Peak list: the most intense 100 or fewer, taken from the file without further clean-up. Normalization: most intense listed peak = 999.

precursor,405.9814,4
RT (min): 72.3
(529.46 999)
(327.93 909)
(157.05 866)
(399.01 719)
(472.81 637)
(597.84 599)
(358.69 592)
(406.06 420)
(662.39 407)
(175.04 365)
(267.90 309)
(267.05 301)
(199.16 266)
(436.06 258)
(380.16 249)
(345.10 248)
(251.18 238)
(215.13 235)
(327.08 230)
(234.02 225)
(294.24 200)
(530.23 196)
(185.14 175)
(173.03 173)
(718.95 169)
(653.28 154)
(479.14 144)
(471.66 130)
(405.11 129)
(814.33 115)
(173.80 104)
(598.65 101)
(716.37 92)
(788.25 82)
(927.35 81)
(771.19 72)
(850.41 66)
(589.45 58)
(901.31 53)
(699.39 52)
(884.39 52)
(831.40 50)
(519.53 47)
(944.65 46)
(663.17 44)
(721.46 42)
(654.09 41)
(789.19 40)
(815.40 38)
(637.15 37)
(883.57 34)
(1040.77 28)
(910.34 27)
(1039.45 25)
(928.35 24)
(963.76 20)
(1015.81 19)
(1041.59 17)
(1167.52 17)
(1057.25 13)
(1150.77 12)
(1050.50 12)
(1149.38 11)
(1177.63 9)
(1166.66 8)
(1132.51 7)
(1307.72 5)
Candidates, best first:
1. ALLEHLIDELEK[Acetyl]R [0.50]
Observed mass: 1619.896 Da
Labelled peaks: [(157.05, "a(2) or y(1)-H2O"), (173.03, "y(2)++"), (175.04, "y(1)"), (185.14, "b(2)"), (294.24, "y(4)++"), (327.08, "y(2)-H2O"), (345.10, "y(2)"), (358.69, "y(5)++"), (399.01, "y(9)+++"), (436.06, "y(10)-H2O+++"), (472.81, "y(7)++"), (529.46, "y(8)++"), (597.84, "y(9)++"), (653.28, "y(10)-H2O++"), (662.39, "y(10)++"), (699.39, "y(5)-NH3"), (716.37, "y(5)"), (718.95, "y(11)++"), (814.33, "y(6)-NH3"), (815.40, "y(6)-NH3 iso1"), (831.40, "y(6)"), (927.35, "y(7)-NH3"), (928.35, "y(7)-NH3 iso1"), (944.65, "y(7)"), (1039.45, "y(8)-H2O")]

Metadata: Digestion protease: trypsin. Acquisition details: instrument Orbitrap Fusion, fragmentation HCD. Expect fragment mass errors of up to 0.5 m/z.